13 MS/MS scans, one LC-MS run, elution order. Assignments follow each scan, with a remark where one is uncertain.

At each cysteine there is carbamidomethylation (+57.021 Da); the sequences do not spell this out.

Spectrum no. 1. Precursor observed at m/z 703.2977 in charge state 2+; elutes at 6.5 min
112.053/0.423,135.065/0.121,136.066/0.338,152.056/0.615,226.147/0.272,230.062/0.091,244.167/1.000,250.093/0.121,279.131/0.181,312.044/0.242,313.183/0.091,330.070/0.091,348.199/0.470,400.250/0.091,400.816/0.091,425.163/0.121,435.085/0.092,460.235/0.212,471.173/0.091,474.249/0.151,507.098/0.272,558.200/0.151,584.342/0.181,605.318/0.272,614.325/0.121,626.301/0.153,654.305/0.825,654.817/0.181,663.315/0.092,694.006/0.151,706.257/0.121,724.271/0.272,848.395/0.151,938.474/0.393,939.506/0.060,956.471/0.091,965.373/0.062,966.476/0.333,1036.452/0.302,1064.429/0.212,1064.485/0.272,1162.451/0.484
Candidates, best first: {"S(ph)FRSPS(ph)PSGVPK": "60%", "SFRS(ph)PS(ph)PSGVPK": "35%"}
Fragment annotation for the first candidate:
ion	m/z
y2	244.17
y4	400.25
y6	584.34
y8	848.40
b3	471.17
b4	558.20
b10	1162.45
b4-H3PO4	460.24
b6-H3PO4	724.27
b9-H3PO4	965.37
prec-H3PO4²⁺	654.31

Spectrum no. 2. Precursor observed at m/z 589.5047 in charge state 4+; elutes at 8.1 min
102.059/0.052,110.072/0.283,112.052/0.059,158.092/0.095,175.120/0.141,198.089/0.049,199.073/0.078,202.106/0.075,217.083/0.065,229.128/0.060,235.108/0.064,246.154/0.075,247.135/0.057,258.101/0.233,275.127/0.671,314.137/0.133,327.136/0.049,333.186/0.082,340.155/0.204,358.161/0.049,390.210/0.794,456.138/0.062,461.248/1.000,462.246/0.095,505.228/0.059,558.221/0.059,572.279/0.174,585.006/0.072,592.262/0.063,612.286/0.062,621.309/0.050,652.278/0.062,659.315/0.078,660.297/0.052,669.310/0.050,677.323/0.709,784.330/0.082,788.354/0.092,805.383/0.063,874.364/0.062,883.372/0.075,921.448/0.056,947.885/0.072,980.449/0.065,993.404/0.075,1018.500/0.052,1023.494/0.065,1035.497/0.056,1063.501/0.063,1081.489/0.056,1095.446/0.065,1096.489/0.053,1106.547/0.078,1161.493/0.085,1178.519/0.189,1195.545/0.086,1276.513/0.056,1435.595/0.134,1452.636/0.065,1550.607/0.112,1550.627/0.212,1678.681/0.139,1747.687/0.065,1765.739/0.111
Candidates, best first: {"HHT(ph)FSFRPSSGNDQSEAGSAR": "45%", "HHTFS(ph)FRPSSGNDQSEAGSAR": "35%", "HHTFSFRPS(ph)SGNDQSEAGSAR": "15%", "HHTFSFRPSS(ph)GNDQSEAGSAR": "5%"}
Fragment annotation for the first candidate:
ion	m/z
y1	175.12
y2	246.15
y3	333.19
y4	390.21
y5	461.25
y7	677.32
y8	805.38
y12	1178.52
b2	275.13
b3	456.14
b7	993.40
b12	1435.60
b13	1550.63
b14	1678.68
b15	1765.74
b15²⁺	883.37
b16²⁺	947.89
y1-NH3	158.09
y2-NH3	229.13
y6-H2O	572.28
y7-H2O	659.32
y7-NH3	660.30
y8-NH3	788.35
y12-NH3	1161.49
b3-H3PO4	358.16
b4-H3PO4	505.23
b5-H3PO4	592.26
b11-H3PO4²⁺	612.29
b11-H2O²⁺	652.28
b12-H3PO4²⁺	669.31
b13-H3PO4	1452.64
b15-H2O	1747.69
b15-H2O²⁺	874.36
a2	247.14
prec-H2O⁴⁺	585.01
internal SE-H2O	199.07
internal SE	217.08
internal FS	235.11
internal PSSGND	558.22
immonium H	110.07

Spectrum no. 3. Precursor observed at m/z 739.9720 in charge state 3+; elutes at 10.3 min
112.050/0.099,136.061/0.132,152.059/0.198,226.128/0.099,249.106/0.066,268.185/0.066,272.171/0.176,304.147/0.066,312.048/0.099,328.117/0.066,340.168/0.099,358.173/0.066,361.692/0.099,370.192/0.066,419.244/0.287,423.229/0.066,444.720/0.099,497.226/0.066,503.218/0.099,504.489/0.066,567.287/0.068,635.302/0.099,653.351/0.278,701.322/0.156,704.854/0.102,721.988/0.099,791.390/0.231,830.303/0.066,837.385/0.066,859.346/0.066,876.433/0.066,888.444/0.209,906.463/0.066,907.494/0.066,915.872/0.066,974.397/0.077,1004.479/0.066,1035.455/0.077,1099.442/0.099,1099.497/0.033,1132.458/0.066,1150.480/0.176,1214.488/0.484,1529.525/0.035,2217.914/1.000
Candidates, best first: {"GAAASAHM(ox)SSPDDPSS(ph)PHFPR": "85%"}
Fragment annotation:
ion	m/z
y2	272.17
y3	419.24
y5	653.35
y17²⁺	974.40
b5	358.17
b12	1099.44
b13	1214.49
y6-H3PO4²⁺	361.69
y8-H3PO4	906.46
b5-H2O	340.17
b12-CH4SO	1035.46
b13-CH4SO	1150.48
prec	2217.91
internal PDD	328.12

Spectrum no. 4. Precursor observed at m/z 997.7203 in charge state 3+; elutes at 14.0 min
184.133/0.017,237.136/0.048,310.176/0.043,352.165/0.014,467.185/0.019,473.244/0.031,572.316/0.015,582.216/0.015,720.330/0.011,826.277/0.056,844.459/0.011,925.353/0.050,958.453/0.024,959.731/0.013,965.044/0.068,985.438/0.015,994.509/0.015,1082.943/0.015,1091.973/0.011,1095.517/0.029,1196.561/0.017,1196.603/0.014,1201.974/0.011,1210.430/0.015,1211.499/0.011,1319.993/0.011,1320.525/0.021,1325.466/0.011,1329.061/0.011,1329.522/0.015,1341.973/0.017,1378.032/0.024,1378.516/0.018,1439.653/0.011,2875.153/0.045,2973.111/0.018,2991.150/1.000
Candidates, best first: {"VHDDDEDVSS(ph)EDENETHNSNAVYYK": "50%", "VHDDDEDVS(ph)SEDENETHNSNAVYYK": "45%"}
Fragment annotation for the first candidate:
ion	m/z
y2	310.18
y3	473.24
y4	572.32
y8	958.45
y9	1095.52
y10	1196.56
y12	1439.65
y12²⁺	720.33
y22²⁺	1320.53
y23²⁺	1378.03
b2	237.14
b3	352.17
b4	467.19
b5	582.22
b7	826.28
b8	925.35
b21²⁺	1210.43
y19-H3PO4²⁺	1091.97
b12-H3PO4	1325.47
prec-H3PO4³⁺	965.04
prec	2991.15

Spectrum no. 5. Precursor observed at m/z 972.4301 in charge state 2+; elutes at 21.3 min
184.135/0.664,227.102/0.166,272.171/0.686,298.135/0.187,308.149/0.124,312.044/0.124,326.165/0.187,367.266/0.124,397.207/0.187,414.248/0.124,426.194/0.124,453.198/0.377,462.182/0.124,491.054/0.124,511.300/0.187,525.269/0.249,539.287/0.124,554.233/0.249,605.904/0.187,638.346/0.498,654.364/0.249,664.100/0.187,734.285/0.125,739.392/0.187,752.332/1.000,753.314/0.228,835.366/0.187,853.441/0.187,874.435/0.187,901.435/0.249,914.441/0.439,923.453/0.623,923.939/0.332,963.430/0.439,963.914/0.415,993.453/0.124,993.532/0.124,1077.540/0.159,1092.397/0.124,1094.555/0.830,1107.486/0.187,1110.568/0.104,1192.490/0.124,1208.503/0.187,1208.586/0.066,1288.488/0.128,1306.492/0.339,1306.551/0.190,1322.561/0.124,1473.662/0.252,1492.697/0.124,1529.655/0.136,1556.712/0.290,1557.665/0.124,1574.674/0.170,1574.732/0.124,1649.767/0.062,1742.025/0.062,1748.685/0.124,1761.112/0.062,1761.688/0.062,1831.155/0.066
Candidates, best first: {"VPEAQITNSAT(ph)PTTT(ph)PR": "75%", "VPEAQITNSAT(ph)PTT(ph)TPR": "10%", "VPEAQITNS(ph)ATPTTT(ph)PR": "10%"}
Fragment annotation for the first candidate:
ion	m/z
y2	272.17
y4	554.23
y6	752.33
y11	1306.49
b3	326.17
b4	397.21
b5	525.27
b6	638.35
b7	739.39
b8	853.44
y6-H3PO4	654.36
y7-H3PO4	835.37
y9-H3PO4	993.45
y10-H3PO4	1107.49
y11-H2O	1288.49
y13-H2O	1529.66
y15-H3PO4	1649.77
b11-H3PO4	1094.56
b14-H2O	1473.66
b15-H3PO4	1574.73
prec-H3PO4²⁺	923.45
prec-H2O²⁺	963.43
prec-NH3²⁺	963.91
internal PE	227.10
internal PEAQ	426.19

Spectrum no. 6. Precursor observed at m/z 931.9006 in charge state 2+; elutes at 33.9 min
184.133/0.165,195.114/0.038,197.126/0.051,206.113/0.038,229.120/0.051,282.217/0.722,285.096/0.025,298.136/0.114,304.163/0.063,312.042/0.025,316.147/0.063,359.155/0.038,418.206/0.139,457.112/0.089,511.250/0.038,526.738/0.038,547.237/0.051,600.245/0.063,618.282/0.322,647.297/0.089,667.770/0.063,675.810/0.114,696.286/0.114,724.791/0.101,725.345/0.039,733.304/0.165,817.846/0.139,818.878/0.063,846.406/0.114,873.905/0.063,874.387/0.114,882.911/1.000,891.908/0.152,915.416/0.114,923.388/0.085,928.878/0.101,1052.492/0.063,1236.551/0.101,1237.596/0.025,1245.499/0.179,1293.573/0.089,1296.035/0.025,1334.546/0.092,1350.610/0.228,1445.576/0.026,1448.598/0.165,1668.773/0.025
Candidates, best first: {"DLSVGGPSHS(ph)LDAENER": "98%"}
Fragment annotation:
ion	m/z
y2	304.16
y3	418.21
y4	547.24
y5	618.28
y6	733.30
y7	846.41
y11	1334.55
y11²⁺	667.77
y12²⁺	696.29
y13	1448.60
y13²⁺	724.79
y15²⁺	817.85
y16²⁺	874.39
b2	229.12
b3	316.15
b12	1245.50
b14	1445.58
y8-H3PO4	915.42
y9-H3PO4	1052.49
y9-H3PO4²⁺	526.74
y11-H3PO4	1236.55
y12-H3PO4	1293.57
y12-H3PO4²⁺	647.30
y13-H3PO4	1350.61
y13-H3PO4²⁺	675.81
y14-H3PO4²⁺	725.35
b3-H2O	298.14
b6-H2O	511.25
prec-H3PO4²⁺	882.91
prec-NH3²⁺	923.39

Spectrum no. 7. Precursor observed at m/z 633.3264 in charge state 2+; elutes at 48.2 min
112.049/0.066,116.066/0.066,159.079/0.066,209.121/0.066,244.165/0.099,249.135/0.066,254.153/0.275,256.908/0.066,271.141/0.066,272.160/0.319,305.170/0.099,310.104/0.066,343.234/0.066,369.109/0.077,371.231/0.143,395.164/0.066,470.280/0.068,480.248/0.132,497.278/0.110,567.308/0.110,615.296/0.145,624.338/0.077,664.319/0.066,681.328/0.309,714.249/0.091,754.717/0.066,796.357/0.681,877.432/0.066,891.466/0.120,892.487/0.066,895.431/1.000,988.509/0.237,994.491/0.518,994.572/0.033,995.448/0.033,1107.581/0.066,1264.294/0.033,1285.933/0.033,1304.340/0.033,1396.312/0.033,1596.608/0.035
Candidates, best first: {"GTIVVDNSSAFR": "99%"}
Fragment annotation:
ion	m/z
y4	480.25
y6	681.33
y7	796.36
y8	895.43
y9	994.49
y10	1107.58
b2	159.08
b3	272.16
b4	371.23
y8-H2O	877.43
b3-H2O	254.15
b6-H2O	567.31
a3	244.17
a4	343.23

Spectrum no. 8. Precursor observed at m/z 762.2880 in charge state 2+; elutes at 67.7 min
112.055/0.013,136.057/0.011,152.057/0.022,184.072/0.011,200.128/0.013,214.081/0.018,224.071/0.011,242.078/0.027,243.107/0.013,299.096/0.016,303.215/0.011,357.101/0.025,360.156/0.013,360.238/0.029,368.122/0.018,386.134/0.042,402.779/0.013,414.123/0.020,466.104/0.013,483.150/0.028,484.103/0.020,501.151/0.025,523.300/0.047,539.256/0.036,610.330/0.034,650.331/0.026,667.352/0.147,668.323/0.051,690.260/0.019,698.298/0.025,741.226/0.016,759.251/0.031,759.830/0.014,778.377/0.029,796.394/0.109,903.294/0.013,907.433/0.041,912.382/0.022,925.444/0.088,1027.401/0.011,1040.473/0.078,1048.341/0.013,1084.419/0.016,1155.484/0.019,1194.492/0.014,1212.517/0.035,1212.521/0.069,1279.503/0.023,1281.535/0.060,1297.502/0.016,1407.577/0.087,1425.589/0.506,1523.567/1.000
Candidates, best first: {"SGS(ph)GDDEEGSYGRK": "95%"}
Fragment annotation:
ion	m/z
y2	303.22
y3	360.24
y4	523.30
y5	610.33
y6	667.35
y7	796.39
y8	925.44
y9	1040.47
y10	1155.48
y11	1212.52
y12²⁺	690.26
b5	484.10
y6-NH3	650.33
y7-H2O	778.38
y8-H2O	907.43
y11-H2O	1194.49
y12-H3PO4	1281.54
b3-H3PO4	214.08
b5-H3PO4	386.13
b5-H2O	466.10
b6-H3PO4	501.15
b8-H3PO4	759.25
b10-H3PO4	903.29
b13-H3PO4	1279.50
prec	1523.57

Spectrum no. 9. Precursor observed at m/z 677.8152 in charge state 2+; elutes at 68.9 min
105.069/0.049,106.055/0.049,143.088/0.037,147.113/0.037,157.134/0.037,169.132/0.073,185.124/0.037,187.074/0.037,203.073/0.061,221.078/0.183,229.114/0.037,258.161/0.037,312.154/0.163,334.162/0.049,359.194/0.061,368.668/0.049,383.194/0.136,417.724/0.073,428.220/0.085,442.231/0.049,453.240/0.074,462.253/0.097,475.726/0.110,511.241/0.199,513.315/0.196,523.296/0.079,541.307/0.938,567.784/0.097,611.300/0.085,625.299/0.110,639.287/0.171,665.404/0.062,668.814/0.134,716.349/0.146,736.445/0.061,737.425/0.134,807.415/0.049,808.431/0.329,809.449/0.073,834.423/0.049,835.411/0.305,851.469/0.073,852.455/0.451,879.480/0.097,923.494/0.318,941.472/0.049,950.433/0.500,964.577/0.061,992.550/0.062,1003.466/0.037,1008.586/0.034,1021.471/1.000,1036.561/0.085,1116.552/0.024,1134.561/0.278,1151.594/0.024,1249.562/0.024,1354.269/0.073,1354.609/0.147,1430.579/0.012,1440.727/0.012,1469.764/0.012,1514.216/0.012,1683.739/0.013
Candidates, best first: {"RTTS(ph)LPVDAIDS": "55%", "RTT(ph)SLPVDAIDS": "35%", "RT(ph)TSLPVDAIDS": "5%"}
Fragment annotation for the first candidate:
ion	m/z
y2	221.08
y3	334.16
y7	716.35
b2	258.16
b5	639.29
b6²⁺	368.67
b7	835.41
b8	950.43
b8²⁺	475.73
b9	1021.47
b9²⁺	511.24
b10	1134.56
b10²⁺	567.78
b11	1249.56
b11²⁺	625.30
b4-H3PO4	428.22
b5-H3PO4	541.31
b7-H3PO4	737.43
b8-H3PO4	852.46
b9-H3PO4	923.49
b9-H2O	1003.47
b9-H3PO4²⁺	462.25
b10-H3PO4	1036.56
b10-H2O	1116.55
b11-H3PO4	1151.59
a7	807.42
prec-H2O²⁺	668.81
internal DA	187.07
internal PVDA	383.19

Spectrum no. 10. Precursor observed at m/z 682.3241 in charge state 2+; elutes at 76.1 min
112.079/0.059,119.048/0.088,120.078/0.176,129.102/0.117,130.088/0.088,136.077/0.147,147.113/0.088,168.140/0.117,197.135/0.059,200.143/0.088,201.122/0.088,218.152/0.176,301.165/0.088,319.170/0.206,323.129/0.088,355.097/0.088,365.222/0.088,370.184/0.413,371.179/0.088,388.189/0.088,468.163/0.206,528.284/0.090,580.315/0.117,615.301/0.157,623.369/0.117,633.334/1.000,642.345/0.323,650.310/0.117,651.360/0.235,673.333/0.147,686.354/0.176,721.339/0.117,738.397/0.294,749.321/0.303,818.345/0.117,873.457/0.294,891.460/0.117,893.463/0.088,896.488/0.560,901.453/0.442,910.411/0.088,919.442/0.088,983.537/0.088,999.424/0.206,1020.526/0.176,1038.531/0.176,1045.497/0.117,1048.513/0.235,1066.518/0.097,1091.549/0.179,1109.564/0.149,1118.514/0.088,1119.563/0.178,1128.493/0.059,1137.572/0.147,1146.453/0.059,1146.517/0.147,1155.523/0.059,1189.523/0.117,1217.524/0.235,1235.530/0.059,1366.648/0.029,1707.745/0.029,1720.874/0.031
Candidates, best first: {"GSRS(ph)PLASYFAK": "98%"}
Fragment annotation:
ion	m/z
y1	147.11
y2	218.15
y3	365.22
y4	528.28
y6	686.35
y8	896.49
b3	301.17
b4	468.16
b7	749.32
b9	999.42
b10	1146.52
b11	1217.52
y1-H2O	129.10
y1-NH3	130.09
y2-NH3	201.12
b4-H3PO4	370.18
b6-H3PO4	580.32
b7-H3PO4	651.36
b8-H3PO4	738.40
b8-H2O	818.35
b9-H3PO4	901.45
b10-H3PO4	1048.51
b10-H2O	1128.49
b11-H3PO4	1119.56
a7	721.34
a10	1118.51
prec-H3PO4²⁺	633.33
immonium F	120.08
immonium Y	136.08

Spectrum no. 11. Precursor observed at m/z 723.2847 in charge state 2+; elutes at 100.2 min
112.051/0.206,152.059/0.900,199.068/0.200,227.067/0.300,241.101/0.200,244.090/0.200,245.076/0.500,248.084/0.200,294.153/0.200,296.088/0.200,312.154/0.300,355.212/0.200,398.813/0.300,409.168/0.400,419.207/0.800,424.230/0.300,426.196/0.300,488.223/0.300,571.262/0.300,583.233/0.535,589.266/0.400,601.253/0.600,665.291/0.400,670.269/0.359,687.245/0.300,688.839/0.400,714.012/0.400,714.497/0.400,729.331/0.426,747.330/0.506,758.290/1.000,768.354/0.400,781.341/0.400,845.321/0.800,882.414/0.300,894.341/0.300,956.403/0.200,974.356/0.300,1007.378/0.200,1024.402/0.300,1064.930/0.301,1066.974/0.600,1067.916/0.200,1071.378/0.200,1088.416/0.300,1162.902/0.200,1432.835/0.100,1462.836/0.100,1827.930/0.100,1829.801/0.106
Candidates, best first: {"EDLNESATS(ph)PM(ox)R": "98%"}
Fragment annotation:
ion	m/z
y3	419.21
y5	687.25
y6	758.29
y7	845.32
y8	974.36
y9	1088.42
b2	245.08
b5	601.25
y4-H3PO4	488.22
y5-H3PO4	589.27
y9-CH4SO	1024.40
y9-NH3	1071.38
b2-H2O	227.07
b5-H2O	583.23
b6-H2O	670.27

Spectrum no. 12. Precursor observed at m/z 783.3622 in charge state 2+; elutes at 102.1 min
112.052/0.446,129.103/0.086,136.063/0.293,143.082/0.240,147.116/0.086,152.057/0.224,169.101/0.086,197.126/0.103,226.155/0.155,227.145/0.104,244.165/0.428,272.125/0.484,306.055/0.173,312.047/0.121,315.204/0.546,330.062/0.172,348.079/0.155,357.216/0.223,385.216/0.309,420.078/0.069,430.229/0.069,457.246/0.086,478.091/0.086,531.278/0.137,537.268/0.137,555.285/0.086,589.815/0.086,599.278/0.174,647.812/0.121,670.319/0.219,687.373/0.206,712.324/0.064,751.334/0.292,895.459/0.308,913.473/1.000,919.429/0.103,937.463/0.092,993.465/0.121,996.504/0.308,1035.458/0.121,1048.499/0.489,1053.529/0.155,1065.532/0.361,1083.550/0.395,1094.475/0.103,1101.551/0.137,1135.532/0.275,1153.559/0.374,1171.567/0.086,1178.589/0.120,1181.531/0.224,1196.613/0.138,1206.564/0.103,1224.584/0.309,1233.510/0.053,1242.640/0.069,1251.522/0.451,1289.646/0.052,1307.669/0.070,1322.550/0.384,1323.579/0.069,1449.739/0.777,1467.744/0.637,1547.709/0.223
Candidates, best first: {"AAEIST(ph)PERTDAPK": "99%"}
Fragment annotation:
ion	m/z
y2	244.17
y3	315.20
y4	430.23
y5	531.28
y6	687.37
y8	913.47
y8²⁺	457.25
y9	1094.48
y10	1181.53
y11²⁺	647.81
y12²⁺	712.32
b2	143.08
b3	272.13
b4	385.22
b9	1035.46
b11	1251.52
b12	1322.55
y1-H2O	129.10
y2-H2O	226.16
y8-H2O	895.46
y9-H3PO4	996.50
y10-H3PO4	1083.55
y11-H3PO4	1196.61
b6-H3PO4	555.29
b9-H3PO4	937.46
b11-H3PO4	1153.56
b11-H2O	1233.51
b12-H3PO4	1224.58
a4	357.22
internal PERTD	599.28
internal PERTDA	670.32

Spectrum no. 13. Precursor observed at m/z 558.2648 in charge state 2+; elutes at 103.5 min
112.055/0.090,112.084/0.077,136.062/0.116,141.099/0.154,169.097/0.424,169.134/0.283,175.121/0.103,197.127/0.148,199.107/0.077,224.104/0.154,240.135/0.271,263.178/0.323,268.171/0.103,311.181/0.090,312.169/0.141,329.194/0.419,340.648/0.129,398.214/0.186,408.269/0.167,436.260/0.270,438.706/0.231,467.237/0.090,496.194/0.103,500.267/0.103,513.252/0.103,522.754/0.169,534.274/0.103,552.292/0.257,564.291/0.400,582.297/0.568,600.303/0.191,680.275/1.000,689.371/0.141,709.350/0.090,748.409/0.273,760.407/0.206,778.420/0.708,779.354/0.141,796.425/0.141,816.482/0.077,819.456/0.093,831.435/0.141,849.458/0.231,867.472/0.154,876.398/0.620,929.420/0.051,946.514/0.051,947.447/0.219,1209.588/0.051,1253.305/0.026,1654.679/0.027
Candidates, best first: {"APAPVPSS(ph)PGR": "99%"}
Fragment annotation:
ion	m/z
y1	175.12
y3	329.19
y4	496.19
y6	680.28
y6²⁺	340.65
y7	779.35
y8	876.40
y8²⁺	438.71
y9	947.45
y10²⁺	522.75
b2	169.10
b3	240.14
b5	436.26
y3-NH3	312.17
y4-H3PO4	398.21
y6-H3PO4	582.30
y8-H3PO4	778.42
y9-H3PO4	849.46
y9-H2O	929.42
y10-H3PO4	946.51
b8-H3PO4	689.37

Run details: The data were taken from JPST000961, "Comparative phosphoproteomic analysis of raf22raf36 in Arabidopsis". Sampled organism(s): Arabidopsis thaliana. The peptides come from proteins digested with trypsin. The data come from TripleTOF 5600.